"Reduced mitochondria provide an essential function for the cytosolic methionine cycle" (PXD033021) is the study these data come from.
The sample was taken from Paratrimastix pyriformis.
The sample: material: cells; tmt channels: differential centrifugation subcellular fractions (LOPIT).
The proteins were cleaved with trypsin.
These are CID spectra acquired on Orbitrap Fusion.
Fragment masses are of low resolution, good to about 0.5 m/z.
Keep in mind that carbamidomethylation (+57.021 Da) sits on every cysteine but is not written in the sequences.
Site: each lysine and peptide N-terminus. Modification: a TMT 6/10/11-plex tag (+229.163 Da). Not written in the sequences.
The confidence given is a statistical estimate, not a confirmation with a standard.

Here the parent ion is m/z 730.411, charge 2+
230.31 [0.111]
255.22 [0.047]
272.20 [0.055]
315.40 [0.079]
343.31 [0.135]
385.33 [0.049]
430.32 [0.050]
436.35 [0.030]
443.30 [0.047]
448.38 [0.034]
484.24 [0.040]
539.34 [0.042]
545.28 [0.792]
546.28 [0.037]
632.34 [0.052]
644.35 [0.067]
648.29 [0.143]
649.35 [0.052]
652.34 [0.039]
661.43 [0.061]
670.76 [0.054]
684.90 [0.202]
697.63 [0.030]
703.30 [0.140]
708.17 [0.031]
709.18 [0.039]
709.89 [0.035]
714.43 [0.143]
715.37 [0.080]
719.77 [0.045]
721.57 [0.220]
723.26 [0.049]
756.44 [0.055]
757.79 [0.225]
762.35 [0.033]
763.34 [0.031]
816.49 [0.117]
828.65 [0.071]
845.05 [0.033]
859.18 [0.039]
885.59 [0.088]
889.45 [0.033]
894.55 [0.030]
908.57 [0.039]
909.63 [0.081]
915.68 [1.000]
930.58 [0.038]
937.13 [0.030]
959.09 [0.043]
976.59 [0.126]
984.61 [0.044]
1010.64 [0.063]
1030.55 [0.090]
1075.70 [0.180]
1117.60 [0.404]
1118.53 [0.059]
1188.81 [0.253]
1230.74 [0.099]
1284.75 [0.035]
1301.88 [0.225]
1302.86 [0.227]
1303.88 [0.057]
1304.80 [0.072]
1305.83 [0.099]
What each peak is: 255.22: y2-NH3 | 272.20: y2 | 315.40: a1 | 343.31: b1 | 385.33: y3 | 430.32: b2 | 484.24: y4 | 545.28: b3 | 546.28: b3 iso1 | 632.34: b4 | 644.35: y5 | 703.30: b5 | 721.57: prec-H2O++ | 757.79: y6 | 816.49: b6 | 828.65: y7 | 915.68: y8 | 976.59: b7 | 1030.55: y9 | 1075.70: b8 | 1117.60: y10 | 1118.53: y10 iso1 | 1188.81: b9
Peptide call: LSDSALCVLPR
Confidence: 0.99
Elemental formula: C60[13C]4H111N16[15N]O19S
Matched intensity: 61%
Source protein: Ammonium transporter (PAPYR_4526, A0ABQ8UJU0)
Organism: Paratrimastix pyriformis
Order not fixed by the main ion series: P10-R11